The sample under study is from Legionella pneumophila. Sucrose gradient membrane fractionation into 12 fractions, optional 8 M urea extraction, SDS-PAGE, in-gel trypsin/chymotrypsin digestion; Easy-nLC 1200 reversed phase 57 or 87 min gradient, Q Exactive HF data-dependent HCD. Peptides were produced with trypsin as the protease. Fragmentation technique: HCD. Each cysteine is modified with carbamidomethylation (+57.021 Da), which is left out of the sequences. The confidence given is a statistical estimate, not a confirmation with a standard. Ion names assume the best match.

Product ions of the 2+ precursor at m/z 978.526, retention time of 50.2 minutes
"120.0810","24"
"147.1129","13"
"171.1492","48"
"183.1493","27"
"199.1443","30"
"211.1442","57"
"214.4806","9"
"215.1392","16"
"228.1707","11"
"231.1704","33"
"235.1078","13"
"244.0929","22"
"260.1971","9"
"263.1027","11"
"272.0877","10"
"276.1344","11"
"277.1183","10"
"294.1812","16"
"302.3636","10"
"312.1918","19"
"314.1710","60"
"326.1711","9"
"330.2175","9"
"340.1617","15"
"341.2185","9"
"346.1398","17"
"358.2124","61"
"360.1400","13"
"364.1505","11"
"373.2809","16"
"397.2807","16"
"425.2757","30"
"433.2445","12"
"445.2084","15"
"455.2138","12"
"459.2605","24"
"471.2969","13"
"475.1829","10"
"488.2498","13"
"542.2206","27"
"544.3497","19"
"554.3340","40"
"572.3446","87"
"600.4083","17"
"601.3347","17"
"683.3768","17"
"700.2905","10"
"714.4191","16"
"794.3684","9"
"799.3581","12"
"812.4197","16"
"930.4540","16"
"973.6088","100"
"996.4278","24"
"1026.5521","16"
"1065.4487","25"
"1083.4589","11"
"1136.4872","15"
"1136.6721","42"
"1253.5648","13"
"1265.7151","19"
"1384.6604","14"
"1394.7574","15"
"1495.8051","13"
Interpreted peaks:
- 147.1129: y1 +K
- 260.1971: y2 +I
- 373.2809: y3 +L
- 600.4083: y5 +NI
- 973.6088: y8 +PYL
- 1136.6721: y9 +Y
- 1265.7151: y10 +E
- 1394.7574: y11 +E
- 1495.8051: y12 +T
- 199.1443: b2 +VV
- 314.1710: b3 +D
- 171.1492: a2
- 341.2185: int. LNI
- 346.1398: int. DFT-H2O
- 360.1400: int. TEE
- 364.1505: int. DFT
- 488.2498: int. PYLN
- 601.3347: int. PYLNI
- 714.4191: int. PYLNIL
- 120.0810: immonium F
Proposed sequence: VVDFTEEYPYLNILIK 99%
PTMs: none | Monoisotopic mass: 1955.0292 Da | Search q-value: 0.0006 | Observed mass: 1955.037 Da | Residues the ladder does not order: P9-L11, N12-I13